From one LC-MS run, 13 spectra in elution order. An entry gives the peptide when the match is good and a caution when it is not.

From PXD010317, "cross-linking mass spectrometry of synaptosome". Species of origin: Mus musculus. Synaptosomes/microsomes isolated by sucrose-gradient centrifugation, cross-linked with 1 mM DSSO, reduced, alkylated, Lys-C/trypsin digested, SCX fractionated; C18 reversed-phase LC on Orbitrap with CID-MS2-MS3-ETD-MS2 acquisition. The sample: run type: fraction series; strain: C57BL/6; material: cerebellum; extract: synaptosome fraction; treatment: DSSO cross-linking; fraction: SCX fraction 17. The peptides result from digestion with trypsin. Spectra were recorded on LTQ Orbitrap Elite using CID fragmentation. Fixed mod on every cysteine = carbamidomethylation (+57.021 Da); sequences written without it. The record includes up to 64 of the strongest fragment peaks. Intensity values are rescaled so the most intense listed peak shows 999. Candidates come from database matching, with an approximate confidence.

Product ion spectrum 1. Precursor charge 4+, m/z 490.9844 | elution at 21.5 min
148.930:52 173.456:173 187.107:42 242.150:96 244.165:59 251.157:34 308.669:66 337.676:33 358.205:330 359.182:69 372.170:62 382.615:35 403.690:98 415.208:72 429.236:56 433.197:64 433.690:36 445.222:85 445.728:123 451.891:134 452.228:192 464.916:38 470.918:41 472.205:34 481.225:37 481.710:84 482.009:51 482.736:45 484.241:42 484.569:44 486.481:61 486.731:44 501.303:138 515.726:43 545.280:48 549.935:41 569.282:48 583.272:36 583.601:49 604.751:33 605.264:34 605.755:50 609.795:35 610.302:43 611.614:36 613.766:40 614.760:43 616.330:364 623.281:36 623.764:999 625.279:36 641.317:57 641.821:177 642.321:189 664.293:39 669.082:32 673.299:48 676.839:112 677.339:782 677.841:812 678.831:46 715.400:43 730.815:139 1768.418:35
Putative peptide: [Formyl]-REGKEDEASTDVDEKPK
Certainty: 60%
What each peak is: 244.165 [y2 +PK], 501.303 [y4 +EK], 251.157 [y4++], 616.330 [y5 +D], 308.669 [y5++], 715.400 [y6 +V], 358.205 [y6++], 545.280 [y10++], 609.795 [y11++ +E], 549.935 [y15+++], 372.170 [b6++], 472.205 [b8++ +EA], 515.726 [b9++ +S], 623.764 [b11++ +TD], 673.299 [b12++ +V], 730.815 [b13++ +D], 242.150 [y4-H2O++], 610.302 [b5-H2O], 614.760 [b11-H2O++], 664.293 [b12-H2O++], 486.481 [precursor-H2O++++], 486.731 [precursor-NH3++++]

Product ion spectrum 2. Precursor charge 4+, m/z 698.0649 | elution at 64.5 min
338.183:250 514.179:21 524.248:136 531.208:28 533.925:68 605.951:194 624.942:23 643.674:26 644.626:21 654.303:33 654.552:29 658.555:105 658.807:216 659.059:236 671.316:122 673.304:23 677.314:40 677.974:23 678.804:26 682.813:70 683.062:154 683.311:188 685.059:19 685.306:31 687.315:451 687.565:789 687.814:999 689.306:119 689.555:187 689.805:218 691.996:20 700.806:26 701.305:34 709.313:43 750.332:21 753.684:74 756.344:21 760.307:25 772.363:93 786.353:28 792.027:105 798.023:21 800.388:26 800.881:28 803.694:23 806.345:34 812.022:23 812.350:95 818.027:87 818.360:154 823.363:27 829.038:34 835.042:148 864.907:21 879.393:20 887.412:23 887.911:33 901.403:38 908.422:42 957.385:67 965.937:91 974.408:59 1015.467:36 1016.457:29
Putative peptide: [Carbamyl]-DKEDTQVDSEARPMKDETFGEYR
Certainty: 55%
Alternatives: DK[Carbamyl]EDTQVDSEARPMKDETFGEYR [5%]
What each peak is (first sequence): 338.183 [y2 +YR], 524.248 [y4 +GE], 671.316 [y5 +F], 772.363 [y6 +T], 901.403 [y7 +E], 800.388 [y13++], 533.925 [y13+++], 864.907 [y14++ +E], 908.422 [y15++ +S], 605.951 [y15+++], 965.937 [y16++ +D], 1015.467 [y17++ +V], 677.314 [y17+++], 753.684 [y19+++ +TQ], 792.027 [y20+++ +D], 835.042 [y21+++ +E], 658.555 [y22++++ +K], 531.208 [b4], 760.307 [b6 +TQ], 974.408 [b8 +VD], 709.313 [b12++], 823.363 [b14++ +PM], 887.412 [b15++ +K], 673.304 [b17+++ +DE], 818.027 [b21+++], 756.344 [y12-NH3++], 514.179 [b4-NH3], 957.385 [b8-NH3], 700.806 [b12-NH3++], 658.807 [y22++++ isotope], 659.059 [y22++++ 2nd isotope], 701.305 [b12-NH3++ isotope], 818.360 [b21+++ isotope], 887.911 [b15++ isotope]

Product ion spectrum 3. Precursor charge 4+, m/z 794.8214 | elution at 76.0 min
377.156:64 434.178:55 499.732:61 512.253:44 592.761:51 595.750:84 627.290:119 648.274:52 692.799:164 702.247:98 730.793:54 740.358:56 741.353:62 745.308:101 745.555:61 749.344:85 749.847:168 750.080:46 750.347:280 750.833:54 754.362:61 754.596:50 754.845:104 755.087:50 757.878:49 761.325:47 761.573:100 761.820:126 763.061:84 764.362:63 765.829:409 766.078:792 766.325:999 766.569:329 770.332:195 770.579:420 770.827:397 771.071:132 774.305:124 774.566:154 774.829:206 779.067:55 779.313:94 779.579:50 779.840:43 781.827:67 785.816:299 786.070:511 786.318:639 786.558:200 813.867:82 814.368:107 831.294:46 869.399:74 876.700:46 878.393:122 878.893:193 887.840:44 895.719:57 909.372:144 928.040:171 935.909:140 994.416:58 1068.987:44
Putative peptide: EAGHGP[Oxidation]GKDEMT[Phospho]DEELAEGEEEIDHAER
Certainty: 80%
Alternatives: EAGHGPGKDEM[Oxidation]T[Phospho]DEELAEGEEEIDHAER [10%]
Protein: Calcium-transporting ATPase (Atp2b3, Q0VF55); Position in protein: 1068-1095
What each peak is (first sequence): 512.253 [y4], 627.290 [y5 +D], 740.358 [y6 +I], 869.399 [y7 +E], 499.732 [y8++ +E], 592.761 [y10++ +GE], 692.799 [y12++ +AE], 749.344 [y13++ +L], 813.867 [y14++ +E], 878.393 [y15++ +E], 935.909 [y16++ +D], 928.040 [y24+++], 750.347 [b8], 994.416 [b10 +DE], 648.274 [y11-H2O++], 377.156 [b4-H2O], 434.178 [b5-H2O], 702.247 [b13-H2O++], 831.294 [b15-H2O++], 887.840 [b16-H2O++], 770.332 [precursor-H3PO4++++], 770.579 [precursor-H3PO4++++ isotope], 770.827 [precursor-H3PO4++++ 2nd isotope], 771.071 [precursor-H3PO4++++ 3rd isotope], 814.368 [y14++ isotope], 878.893 [y15++ isotope]

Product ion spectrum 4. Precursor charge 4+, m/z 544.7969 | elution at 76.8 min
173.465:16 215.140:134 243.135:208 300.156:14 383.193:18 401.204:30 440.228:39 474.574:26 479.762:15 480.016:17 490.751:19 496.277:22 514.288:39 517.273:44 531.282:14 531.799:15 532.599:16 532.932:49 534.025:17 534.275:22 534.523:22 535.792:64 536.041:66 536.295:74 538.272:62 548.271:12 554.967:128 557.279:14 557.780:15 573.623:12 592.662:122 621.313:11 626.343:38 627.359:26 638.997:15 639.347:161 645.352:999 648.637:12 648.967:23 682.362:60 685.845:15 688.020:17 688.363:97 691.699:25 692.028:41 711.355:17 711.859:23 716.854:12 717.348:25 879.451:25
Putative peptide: LEGTLLKPNMVTPGHACPIK
Certainty: 90%
Bonds covered: 8 of 19; Protein: Fructose-bisphosphate aldolase C (Aldoc, P05063); Position in protein: 224-243
What each peak is: 879.451 [y8], 440.228 [y8++], 490.751 [y9++ +T], 711.355 [y13++], 474.574 [y13+++], 554.967 [y15+++ +LK], 592.662 [y16+++ +L], 626.343 [y17+++ +T], 645.352 [y18+++ +G], 688.363 [y19+++ +E], 243.135 [b2 +LE], 300.156 [b3 +G], 401.204 [b4 +T], 514.288 [b5 +L], 531.282 [y10-H2O++], 383.193 [b4-H2O], 496.277 [b5-H2O], 215.140 [a2], 711.859 [y13++ isotope]

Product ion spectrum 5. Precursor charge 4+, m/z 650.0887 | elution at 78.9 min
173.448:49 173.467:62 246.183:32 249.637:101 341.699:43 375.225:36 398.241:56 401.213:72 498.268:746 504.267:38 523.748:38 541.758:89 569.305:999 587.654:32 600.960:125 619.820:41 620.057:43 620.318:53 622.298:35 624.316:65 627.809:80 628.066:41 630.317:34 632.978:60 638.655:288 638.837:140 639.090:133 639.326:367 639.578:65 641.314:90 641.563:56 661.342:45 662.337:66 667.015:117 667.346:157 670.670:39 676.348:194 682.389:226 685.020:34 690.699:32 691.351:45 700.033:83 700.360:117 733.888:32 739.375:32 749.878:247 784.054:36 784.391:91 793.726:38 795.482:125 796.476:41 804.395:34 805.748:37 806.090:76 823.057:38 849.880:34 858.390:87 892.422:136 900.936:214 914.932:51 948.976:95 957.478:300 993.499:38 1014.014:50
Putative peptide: not identified

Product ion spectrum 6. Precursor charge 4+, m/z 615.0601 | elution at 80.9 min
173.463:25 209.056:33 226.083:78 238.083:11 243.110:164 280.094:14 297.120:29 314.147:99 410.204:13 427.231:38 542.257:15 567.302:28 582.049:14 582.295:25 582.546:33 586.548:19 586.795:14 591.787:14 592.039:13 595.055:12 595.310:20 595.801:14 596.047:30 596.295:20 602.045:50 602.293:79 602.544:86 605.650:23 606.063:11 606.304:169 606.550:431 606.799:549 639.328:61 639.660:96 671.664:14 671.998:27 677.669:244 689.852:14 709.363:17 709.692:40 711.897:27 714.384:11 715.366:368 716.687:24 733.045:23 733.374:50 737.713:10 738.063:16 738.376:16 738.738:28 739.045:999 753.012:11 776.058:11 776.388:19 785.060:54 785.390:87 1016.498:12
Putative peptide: NQALN[Deamidated]TDNYGHDLASVQALQRK
Certainty: 75%
Alternatives: NQALNTDN[Deamidated]YGHDLASVQALQRK [10%]
Protein: Spectrin alpha chain, non-erythrocytic 1 (Sptan1, P16546); Position in protein: 1253-1274
What each peak is (first sequence): 711.897 [y13++], 567.302 [y15+++ +NY], 605.650 [y16+++ +D], 639.328 [y17+++ +T], 677.669 [y18+++ +N[Deamidated]], 715.366 [y19+++ +L], 739.045 [y20+++ +A], 586.548 [y21++++ +Q], 243.110 [b2 +NQ], 314.147 [b3 +A], 427.231 [b4 +L], 542.257 [b5 +N[Deamidated]], 226.083 [b2-NH3], 297.120 [b3-NH3], 410.204 [b4-NH3], 586.795 [y21++++ isotope], 639.660 [y17+++ isotope]

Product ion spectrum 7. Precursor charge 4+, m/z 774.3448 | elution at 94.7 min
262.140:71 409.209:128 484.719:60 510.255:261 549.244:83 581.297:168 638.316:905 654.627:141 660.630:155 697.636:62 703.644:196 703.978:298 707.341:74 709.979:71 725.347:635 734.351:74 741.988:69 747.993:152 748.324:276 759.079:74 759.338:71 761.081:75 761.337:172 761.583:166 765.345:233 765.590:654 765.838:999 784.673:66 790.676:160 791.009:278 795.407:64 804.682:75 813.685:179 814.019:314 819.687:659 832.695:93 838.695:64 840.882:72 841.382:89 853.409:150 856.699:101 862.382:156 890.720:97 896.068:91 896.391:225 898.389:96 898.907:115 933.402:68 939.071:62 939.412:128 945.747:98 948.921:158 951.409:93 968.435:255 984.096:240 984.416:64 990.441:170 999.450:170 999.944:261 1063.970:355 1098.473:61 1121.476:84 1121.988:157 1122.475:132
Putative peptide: TVAHMWFDNQIHEADTTEDQSGATFDK
Certainty: 90%
Bonds covered: 12 of 26; Protein: Sodium/potassium-transporting ATPase subunit alpha-2 (Atp1a2, Q6PIE5); Position in protein: 385-411
What each peak is: 262.140 [y2 +DK], 409.209 [y3 +F], 510.255 [y4 +T], 581.297 [y5 +A], 638.316 [y6 +G], 725.347 [y7 +S], 853.409 [y8 +Q], 968.435 [y9 +D], 484.719 [y9++], 549.244 [y10++ +E], 840.882 [b14++], 898.389 [b15++ +D], 948.921 [b16++ +T], 999.450 [b17++ +T], 1063.970 [b18++ +E], 1121.476 [b19++ +D], 747.993 [b19+++], 790.676 [b20+++ +Q], 819.687 [b21+++ +S], 838.695 [b22+++ +G], 862.382 [b23+++ +A], 896.068 [b24+++ +T], 707.341 [y7-H2O], 951.409 [y9-NH3], 990.441 [b17-H2O++], 748.324 [b19+++ isotope], 791.009 [b20+++ isotope], 841.382 [b14++ isotope], 999.944 [b17++ isotope]

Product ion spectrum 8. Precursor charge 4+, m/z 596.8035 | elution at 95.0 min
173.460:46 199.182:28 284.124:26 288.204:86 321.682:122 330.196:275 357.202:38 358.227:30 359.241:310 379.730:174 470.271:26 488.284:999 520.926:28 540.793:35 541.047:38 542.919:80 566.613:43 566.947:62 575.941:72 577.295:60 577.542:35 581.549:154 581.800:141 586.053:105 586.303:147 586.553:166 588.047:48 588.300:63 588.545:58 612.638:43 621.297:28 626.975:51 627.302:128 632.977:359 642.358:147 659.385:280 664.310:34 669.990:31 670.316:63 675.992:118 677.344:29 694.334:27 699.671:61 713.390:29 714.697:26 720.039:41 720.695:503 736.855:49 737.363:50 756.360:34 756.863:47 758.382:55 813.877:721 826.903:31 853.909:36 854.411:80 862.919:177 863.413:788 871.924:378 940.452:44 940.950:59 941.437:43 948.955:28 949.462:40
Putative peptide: LGLMRDDTLHETEDVK[Carbamyl]EAIR
Certainty: 40%
What each peak is: 288.204 [y2 +IR], 359.241 [y3 +A], 488.284 [y4 +E], 659.385 [y5 +K[Carbamyl]], 330.196 [y5++], 379.730 [y6++ +V], 566.947 [y14+++], 756.360 [b13++], 813.877 [b14++ +D], 542.919 [b14+++], 863.413 [b15++ +V], 575.941 [b15+++], 948.955 [b16++ +K[Carbamyl]], 632.977 [b16+++], 675.992 [b17+++ +E], 699.671 [b18+++ +A], 737.363 [b19+++ +I], 470.271 [y4-H2O], 642.358 [y5-NH3], 321.682 [y5-NH3++], 854.411 [b15-H2O++], 940.452 [b16-NH3++], 756.863 [b13++ isotope], 940.950 [b16-NH3++ isotope], 949.462 [b16++ isotope]

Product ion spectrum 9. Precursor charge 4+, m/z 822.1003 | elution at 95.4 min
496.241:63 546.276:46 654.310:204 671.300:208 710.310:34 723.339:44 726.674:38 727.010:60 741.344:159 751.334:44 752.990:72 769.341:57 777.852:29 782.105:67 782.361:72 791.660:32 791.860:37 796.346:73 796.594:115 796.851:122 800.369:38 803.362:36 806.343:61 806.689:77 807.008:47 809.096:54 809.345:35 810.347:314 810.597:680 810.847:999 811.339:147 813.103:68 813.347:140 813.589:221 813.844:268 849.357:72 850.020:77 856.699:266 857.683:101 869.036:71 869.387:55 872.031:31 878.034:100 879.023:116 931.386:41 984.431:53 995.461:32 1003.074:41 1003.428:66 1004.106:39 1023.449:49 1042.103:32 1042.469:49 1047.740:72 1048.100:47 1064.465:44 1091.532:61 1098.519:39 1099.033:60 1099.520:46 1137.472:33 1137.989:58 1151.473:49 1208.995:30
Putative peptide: MTVAHM[Oxidation]WFDNQIHEADTT[Formyl]EDQSGTSFDK
Certainty: 15%
Alternatives: M[Oxidation]TVAHMWFDNQIHEADTT[Formyl]EDQSGTSFDK [5%]; M[Oxidation]T[Formyl]VAHMWFDNQIHEADTTEDQSGTSFDK [5%]; M[Oxidation]TVAHMWFDNQIHEADT[Formyl]TEDQSGTSFDK [5%]
What each peak is (first sequence): 496.241 [y4], 654.310 [y6 +GT], 741.344 [y7 +S], 984.431 [y9 +DQ], 1151.473 [b19++], 1208.995 [b20++ +D], 806.343 [b20+++], 878.034 [b22+++ +QS], 723.339 [y7-H2O]

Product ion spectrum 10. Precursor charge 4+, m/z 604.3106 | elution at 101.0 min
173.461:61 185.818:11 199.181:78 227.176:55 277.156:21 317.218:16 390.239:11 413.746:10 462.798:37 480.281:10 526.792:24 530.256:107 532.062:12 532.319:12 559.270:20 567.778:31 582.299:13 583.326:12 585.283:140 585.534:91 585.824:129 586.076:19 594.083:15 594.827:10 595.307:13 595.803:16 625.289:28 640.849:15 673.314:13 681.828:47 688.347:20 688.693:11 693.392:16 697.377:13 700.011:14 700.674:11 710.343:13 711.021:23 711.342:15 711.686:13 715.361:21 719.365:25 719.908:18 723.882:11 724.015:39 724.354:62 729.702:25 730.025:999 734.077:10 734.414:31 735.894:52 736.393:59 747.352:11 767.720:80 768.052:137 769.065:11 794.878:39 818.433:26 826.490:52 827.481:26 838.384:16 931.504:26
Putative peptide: LLGLRGESPELDLSYSHS[Formyl]DLGK
Certainty: 30%
Alternatives: LLGLRGESPELDLSYS[Formyl]HSDLGK [30%]; LLGLRGESPELDLS[Formyl]YSHSDLGK [25%]
Protein: Myelin-associated glycoprotein (Mag, P20917); Position in protein: 584-605
What each peak is (first sequence): 317.218 [y3 +LGK], 567.778 [y10++], 625.289 [y11++ +D], 681.828 [y12++ +L], 794.878 [y14++ +PE], 530.256 [y14+++], 838.384 [y15++ +S], 559.270 [y15+++], 673.314 [y18+++ +RGE], 711.021 [y19+++ +L], 730.025 [y20+++ +G], 767.720 [y21+++ +L], 227.176 [b2 +LL], 826.490 [b8], 413.746 [b8++], 526.792 [b10++ +PE], 583.326 [b11++ +L], 640.849 [b12++ +D], 697.377 [b13++ +L], 700.011 [b19+++], 199.181 [a2], 768.052 [y21+++ isotope]

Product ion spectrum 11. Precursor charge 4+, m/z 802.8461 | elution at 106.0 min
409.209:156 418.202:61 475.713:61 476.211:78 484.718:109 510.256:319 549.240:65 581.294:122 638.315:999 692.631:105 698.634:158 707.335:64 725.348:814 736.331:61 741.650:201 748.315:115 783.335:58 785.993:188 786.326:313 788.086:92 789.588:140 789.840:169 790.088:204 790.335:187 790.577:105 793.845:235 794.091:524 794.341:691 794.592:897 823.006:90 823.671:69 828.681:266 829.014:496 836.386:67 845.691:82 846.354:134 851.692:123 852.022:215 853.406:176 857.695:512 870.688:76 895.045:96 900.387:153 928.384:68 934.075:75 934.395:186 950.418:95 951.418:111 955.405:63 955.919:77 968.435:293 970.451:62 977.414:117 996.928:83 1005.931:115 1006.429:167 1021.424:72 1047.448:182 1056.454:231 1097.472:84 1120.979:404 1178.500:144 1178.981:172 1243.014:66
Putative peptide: MTVAHMWFDN[Ammonia-loss]QIHEADTTEDQSGATFDK
Certainty: 30%
What each peak is: 409.209 [y3 +FDK], 510.256 [y4 +T], 581.294 [y5 +A], 638.315 [y6 +G], 725.348 [y7 +S], 853.406 [y8 +Q], 968.435 [y9 +D], 484.718 [y9++], 1097.472 [y10 +E], 549.240 [y10++], 955.405 [b16++], 1005.931 [b17++ +T], 1056.454 [b18++ +T], 1120.979 [b19++ +E], 1178.500 [b20++ +D], 785.993 [b20+++], 828.681 [b21+++ +Q], 857.695 [b22+++ +S], 900.387 [b24+++ +GA], 1021.424 [b27+++ +TFD], 707.335 [y7-H2O], 836.386 [y8-NH3], 418.202 [y8-H2O++], 950.418 [y9-H2O], 951.418 [y9-NH3], 475.713 [y9-H2O++], 476.211 [y9-NH3++], 1047.448 [b18-H2O++], 786.326 [b20+++ isotope], 829.014 [b21+++ isotope], 1006.429 [b17++ isotope]

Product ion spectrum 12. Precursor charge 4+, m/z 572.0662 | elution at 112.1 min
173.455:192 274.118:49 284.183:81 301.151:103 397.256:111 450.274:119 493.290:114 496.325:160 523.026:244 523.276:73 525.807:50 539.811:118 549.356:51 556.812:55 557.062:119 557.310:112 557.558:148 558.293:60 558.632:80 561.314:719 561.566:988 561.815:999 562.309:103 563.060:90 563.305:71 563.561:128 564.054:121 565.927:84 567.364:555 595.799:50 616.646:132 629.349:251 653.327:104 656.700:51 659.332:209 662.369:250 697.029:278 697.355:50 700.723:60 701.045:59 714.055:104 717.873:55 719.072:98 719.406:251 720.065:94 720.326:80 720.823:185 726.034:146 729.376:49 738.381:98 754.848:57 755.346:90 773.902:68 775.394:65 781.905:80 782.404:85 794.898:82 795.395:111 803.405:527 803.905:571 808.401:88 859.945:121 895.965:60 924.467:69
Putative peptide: [Carbamyl]-SGLVHVGDELREVNGIAVLHK
Certainty: 75%
What each peak is: 397.256 [y3 +LHK], 496.325 [y4 +V], 567.364 [y5 +A], 284.183 [y5++], 450.274 [y12+++], 493.290 [y13+++ +E], 629.349 [y17+++], 662.369 [y18+++ +V], 719.072 [y20+++ +GL], 301.151 [b3 +[Carbamyl]-SGL], 808.401 [b8], 717.873 [b13++], 803.405 [b15++ +NG], 859.945 [b16++ +I], 659.332 [b12-H2O++], 794.898 [b15-NH3++], 795.395 [b15-NH3++ isotope], 803.905 [b15++ isotope]

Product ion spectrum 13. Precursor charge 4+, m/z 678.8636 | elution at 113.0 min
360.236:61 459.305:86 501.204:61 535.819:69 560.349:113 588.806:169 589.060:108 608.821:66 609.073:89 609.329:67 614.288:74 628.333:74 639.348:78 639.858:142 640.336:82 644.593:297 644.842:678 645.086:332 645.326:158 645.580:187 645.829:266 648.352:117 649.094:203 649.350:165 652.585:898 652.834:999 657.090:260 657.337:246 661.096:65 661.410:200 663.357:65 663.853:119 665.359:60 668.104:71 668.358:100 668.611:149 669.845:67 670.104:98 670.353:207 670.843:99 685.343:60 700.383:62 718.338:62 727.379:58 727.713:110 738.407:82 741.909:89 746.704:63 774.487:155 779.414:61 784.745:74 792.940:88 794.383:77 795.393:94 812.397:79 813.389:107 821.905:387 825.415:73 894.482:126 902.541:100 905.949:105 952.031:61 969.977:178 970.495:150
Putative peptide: [Carbamyl]-DRADLPTLGFTHFQPAQLTTVGKR
Certainty: 60%
What each peak is: 360.236 [y3 +GKR], 459.305 [y4 +V], 560.349 [y5 +T], 661.410 [y6 +T], 774.487 [y7 +L], 902.541 [y8 +Q], 535.819 [y10++ +PA], 741.909 [y13++ +HFQ], 894.482 [y16++ +GFT], 700.383 [y19+++ +PTL], 501.204 [b4], 614.288 [b5 +L], 812.397 [b7 +PT], 821.905 [b14++], 905.949 [b16++ +PA], 969.977 [b17++ +Q], 794.383 [b7-H2O], 813.389 [b14-NH3++]